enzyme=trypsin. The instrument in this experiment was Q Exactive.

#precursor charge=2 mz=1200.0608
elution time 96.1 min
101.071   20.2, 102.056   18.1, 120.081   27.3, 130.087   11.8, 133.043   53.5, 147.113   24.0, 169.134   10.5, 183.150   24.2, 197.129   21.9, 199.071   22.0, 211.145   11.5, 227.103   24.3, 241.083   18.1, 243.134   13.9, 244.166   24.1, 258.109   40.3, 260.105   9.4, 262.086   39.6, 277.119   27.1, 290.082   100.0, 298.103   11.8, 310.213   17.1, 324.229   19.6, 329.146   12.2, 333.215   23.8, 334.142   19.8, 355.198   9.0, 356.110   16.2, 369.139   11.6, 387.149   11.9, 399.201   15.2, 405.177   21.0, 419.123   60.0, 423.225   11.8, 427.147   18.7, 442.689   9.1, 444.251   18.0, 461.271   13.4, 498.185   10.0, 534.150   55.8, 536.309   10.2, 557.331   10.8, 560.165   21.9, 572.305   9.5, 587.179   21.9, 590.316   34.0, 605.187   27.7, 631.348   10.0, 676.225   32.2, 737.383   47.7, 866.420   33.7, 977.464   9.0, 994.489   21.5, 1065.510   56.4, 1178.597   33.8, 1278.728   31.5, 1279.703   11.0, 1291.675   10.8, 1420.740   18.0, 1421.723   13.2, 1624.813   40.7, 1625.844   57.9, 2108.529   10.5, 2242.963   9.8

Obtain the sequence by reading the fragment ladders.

Given a precursor m/z of 1200.0608 and a charge of 2+, the neutral mass equals 2398.107 Da.

Take water plus a proton (19.018) as the start and read the y series from the C-terminus:
y1 147.113: +128.095 = K
y3 333.215: +186.102 = a gap (could be S + V, in either order)
y4 461.271: +128.056 = Q
y5 590.316: +129.045 = E
y6 737.383: +147.067 = F
y7 866.420: +129.037 = E
y8 994.489: +128.069 = Q
y9 1065.510: +71.021 = A
y10 1178.597: +113.087 = L/I
y11 1291.675: +113.078 = L/I
y? 1624.813: +333.138 = a gap (could be F + W, in either order)
Last y ion to MH+: 774.30 = an unread stretch

b series, read from the N-terminus, starting from a proton (1.007):
b2 290.082: +289.075 = a gap (could be C(+57.02) + E, in either order)
b3 419.123: +129.041 = E
b4 534.150: +115.027 = D
b5 605.187: +71.037 = A
b6 676.225: +71.038 = A

Given the precursor mass, the b ion at 676.225 and the y ion at 1624.813 break bonds that are 99.08 apart: V

So far the sequence reads <gap 289.075>EDAAV<gap 333.138>LLAQEFEQ<gap 186.102>K, with masses in place of the unread parts. Read L as L or I.

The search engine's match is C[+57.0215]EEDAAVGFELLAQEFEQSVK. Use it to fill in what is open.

C[+57.0215]E weighs 289.073, for the gap of 289.075.
GFE weighs 333.132, for the gap of 333.138.
SV weighs 186.100, for the gap of 186.102.
Total: 2398.100 Da calculated, 2398.107 Da from the precursor.

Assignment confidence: 0.99
Fragment matches: 147.113 -> y1; 333.215 -> y3; 461.271 -> y4; 590.316 -> y5; 737.383 -> y6; 866.420 -> y7; 994.489 -> y8; 1065.510 -> y9; 1178.597 -> y10; 1291.675 -> y11; 1420.740 -> y12; 1624.813 -> y14; 290.082 -> b2; 419.123 -> b3; 534.150 -> b4; 605.187 -> b5; 676.225 -> b6; 130.087 -> y1-NH3; 444.251 -> y4-NH3; 572.305 -> y5-H2O; 977.464 -> y8-NH3; 587.179 -> b5-H2O; 133.043 -> a1; 262.086 -> a2; 243.134 -> int. EL; 258.109 -> int. QE; 277.119 -> int. FE; 329.146 -> int. AQE; 334.142 -> int. GFE; 387.149 -> int. EDAA; 405.177 -> int. QEF; 101.071 -> imm. Q; 102.056 -> imm. E; 120.081 -> imm. F